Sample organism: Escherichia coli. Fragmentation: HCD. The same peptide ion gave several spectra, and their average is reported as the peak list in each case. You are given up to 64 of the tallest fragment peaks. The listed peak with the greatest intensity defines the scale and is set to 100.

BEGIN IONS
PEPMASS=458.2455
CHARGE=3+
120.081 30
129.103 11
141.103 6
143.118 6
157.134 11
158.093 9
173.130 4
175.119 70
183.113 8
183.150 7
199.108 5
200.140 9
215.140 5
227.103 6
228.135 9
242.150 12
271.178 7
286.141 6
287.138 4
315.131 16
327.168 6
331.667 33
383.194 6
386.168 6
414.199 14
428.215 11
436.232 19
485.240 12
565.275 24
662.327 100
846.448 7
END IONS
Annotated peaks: 120.081 [F immonium], 143.118 [a(2)], 158.093 [y(1)-NH3], 175.119 [y(1)], 199.108 [int PE-CO], 227.103 [int PE], 242.150 [b(3)], 286.141 [int DAV], 315.131 [int GADA], 331.667 [y(5) 2+], 428.215 [b(5)], 436.232 [y(3)], 565.275 [y(4)], 662.327 [y(5)], 846.448 [y(7)]
Leading candidate: IGADAVALPENFR
Chance of being right: 0.99
Modifications: none
Chemical formula: C61H97N17O19
Calculated mass: 1371.7147 Da
Share of listed intensity explained: 74%
Bond coverage: 7 of 12
Protein: Uncharacterized protein YfdQ (yfdQ, P76513)
Species: Escherichia coli